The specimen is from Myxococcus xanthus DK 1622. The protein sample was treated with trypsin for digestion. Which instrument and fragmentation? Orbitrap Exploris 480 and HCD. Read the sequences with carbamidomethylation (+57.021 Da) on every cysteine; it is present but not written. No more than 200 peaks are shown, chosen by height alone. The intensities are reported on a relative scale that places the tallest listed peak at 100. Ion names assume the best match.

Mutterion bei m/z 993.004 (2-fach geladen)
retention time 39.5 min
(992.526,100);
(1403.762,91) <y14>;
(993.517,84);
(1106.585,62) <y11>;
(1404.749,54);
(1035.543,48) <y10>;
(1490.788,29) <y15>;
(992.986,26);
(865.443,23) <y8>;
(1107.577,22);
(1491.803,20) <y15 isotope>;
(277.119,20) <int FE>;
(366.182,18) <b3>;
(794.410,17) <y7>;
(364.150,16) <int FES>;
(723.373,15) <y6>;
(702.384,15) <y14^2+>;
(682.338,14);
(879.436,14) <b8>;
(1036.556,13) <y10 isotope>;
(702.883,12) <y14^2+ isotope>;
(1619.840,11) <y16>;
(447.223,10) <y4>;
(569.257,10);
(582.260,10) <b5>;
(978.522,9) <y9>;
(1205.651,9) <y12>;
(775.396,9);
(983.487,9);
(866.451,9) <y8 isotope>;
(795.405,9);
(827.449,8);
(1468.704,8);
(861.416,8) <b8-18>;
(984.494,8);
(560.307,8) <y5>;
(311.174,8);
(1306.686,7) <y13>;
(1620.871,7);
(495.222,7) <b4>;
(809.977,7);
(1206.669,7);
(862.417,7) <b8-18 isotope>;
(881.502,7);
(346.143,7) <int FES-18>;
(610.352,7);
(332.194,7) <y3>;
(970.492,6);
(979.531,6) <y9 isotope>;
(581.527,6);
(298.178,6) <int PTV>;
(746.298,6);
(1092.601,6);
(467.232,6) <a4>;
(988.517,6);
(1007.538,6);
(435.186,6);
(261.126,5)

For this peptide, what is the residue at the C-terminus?
Lysine [K].

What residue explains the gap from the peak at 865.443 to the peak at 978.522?
Gap of 113.079 observed, consistent with residue mass 113.084 for leucine or isoleucine (L/I).

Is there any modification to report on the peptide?
No reportable modification.

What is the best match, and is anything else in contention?
1. AFFESPTVAGLAAYLDGQK (0.99)

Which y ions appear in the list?
y3, y4, y5, y6, y7, y8, y9, y10, y11, y12, y13, y14, y15 and y16.

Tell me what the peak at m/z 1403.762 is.
That's y14 at m/z 1403.762, in other words the last 14 residues (PTVAGLAAYLDGQK), charge 1+.